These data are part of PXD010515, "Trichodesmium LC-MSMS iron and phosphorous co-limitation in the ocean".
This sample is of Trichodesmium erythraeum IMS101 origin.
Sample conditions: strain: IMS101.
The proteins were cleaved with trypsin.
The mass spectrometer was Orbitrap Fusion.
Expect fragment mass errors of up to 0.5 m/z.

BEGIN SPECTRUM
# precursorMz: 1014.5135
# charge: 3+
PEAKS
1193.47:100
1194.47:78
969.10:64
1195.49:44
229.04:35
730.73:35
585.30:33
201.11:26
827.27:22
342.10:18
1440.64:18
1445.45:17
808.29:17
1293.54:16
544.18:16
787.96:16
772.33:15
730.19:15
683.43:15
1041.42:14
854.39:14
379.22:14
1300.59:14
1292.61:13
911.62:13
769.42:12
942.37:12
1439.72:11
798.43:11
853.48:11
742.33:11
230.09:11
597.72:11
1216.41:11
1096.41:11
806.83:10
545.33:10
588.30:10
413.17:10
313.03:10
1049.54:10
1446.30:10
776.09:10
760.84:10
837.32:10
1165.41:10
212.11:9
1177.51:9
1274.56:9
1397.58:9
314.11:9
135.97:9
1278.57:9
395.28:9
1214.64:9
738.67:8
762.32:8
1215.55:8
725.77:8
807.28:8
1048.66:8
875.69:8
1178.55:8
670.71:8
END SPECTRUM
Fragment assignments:
y8 853.48
y10 1096.41
y11 1193.47
y12 1292.61
y13 1439.72
y15²⁺ 827.27
b2 229.04
b3 342.10
b4 413.17
b9 1049.54
b10 1177.51
b11 1274.56
b19³⁺ 730.73
a2 201.11
b15²⁺ or y16-H2O²⁺ 875.69
Y immonium 135.97
b10 M+1 1178.55
y11 M+1 1194.47
Candidate sequences:
1. DILASYKEEKPNTIFVPNESNSGSVFR	0.99
Modifications: none | Chemical formula: C135H209N35O45 | Theoretical neutral mass: 3040.5142 Da | Share of listed intensity explained: 40% | Cleavages seen: 12 of 26 | Order not fixed by the main ion series: D1-I2, S5-E9, T13-I14, N18-E19, S20-R27